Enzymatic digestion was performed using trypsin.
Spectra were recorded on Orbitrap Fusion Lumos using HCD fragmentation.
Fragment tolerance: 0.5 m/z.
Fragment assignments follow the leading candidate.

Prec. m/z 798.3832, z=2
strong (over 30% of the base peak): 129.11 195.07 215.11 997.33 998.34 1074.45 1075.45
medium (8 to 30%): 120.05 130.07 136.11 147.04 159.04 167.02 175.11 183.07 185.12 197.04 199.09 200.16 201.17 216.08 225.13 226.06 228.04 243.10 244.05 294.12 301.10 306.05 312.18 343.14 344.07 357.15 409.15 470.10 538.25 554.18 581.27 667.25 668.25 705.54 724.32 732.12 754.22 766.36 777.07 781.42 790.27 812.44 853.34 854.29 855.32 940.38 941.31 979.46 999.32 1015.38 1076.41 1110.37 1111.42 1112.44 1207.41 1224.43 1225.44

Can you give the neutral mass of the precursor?
Taking the proton mass 1.00728 off the m/z and then multiplying by 2 gives 1594.752 Da.

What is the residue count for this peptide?
Residues: 14.

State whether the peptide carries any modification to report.
None.

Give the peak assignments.
175.11 y1 +R; 409.15 y3 +YA; 538.25 y4 +E; 667.25 y5 +E; 766.36 y6 +V; 853.34 y7 +S; 940.38 y8 +S; 997.33 y9 +G; 1110.37 y10 +L; 1224.43 y11 +N; 243.10 b2 +EL; 228.04 y2-18; 225.13 b2-18; 581.27 b5-18; 215.11 a2; 136.11 Imm-Y; 854.29 y7 iso1; 941.31 y8 iso1; 998.34 y9 iso1; 1111.42 y10 iso1; 1225.44 y11 iso1

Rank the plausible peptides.
ELENLGSSVEEYAR
Match probability: 99%
Runners-up: none close

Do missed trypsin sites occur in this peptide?
Zero missed sites.

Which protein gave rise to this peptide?
Ion transport domain-containing protein (A0A913YIW4), residues 105 to 118; number of other genes with the same peptide: 2.